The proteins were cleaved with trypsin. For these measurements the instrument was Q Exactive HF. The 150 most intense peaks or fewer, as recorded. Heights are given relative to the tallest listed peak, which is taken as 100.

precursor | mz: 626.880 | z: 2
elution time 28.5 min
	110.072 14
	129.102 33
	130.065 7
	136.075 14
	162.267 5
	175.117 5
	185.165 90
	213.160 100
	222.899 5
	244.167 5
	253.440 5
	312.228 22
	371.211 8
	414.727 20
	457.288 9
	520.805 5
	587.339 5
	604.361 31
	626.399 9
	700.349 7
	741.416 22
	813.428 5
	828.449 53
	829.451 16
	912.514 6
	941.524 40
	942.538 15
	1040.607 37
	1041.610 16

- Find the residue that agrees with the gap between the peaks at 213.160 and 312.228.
  The gap equals 99.068 and corresponds to valine (V), which has a residue mass of 99.068.

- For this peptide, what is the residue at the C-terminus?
  K, lysine.

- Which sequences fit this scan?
  VIVISHFGRPK (near certain, 99%)

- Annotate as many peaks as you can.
  b2 213.160
a2 185.165
y7 828.449
y8 941.524
y9 1040.607
y1-H2O 129.102
y5 604.361
y6 741.416
b3 312.228
y7++ 414.727
y9 13C 1041.610
y7 13C 829.451
H immonium 110.072
y4 457.288
y6++ 371.211
y9++ 520.805
y2 244.167

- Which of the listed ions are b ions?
  b2 and b3.